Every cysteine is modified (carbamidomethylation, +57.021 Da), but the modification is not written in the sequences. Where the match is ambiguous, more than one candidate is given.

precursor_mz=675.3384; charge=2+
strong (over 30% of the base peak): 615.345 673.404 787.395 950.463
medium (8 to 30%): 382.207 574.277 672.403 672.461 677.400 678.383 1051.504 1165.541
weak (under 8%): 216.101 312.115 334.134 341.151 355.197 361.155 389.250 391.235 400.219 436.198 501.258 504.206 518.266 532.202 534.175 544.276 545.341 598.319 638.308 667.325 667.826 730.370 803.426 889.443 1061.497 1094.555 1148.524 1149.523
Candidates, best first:
- AINTYGDPETIR, probability 0.99
Mods: none
Calculated monoisotopic mass: 1348.6623 Da
Bond coverage: 7 of 11
Measured neutral mass: 1348.662 Da
Stretches of unproven order: A1-I2, P8-E9, T10-R12
Fragment assignments: y5 = 615.345, y8 = 950.463, y7 = 787.395, y9 = 1051.504, y10 = 1165.541, b4-H2O = 382.207, y10-H2O^2 = 574.277, y6 = 730.370, b4 = 400.219, y10-NH3 isotope = 1149.523, y10-NH3 = 1148.524, y3 = 389.250, y5-NH3 = 598.319

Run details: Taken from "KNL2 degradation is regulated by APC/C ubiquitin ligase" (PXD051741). Biological source: Arabidopsis thaliana. Recorded for this sample: extract: IgG bead affinity purification, in-gel tryptic digest. The protease here was trypsin. Instrument: maXis.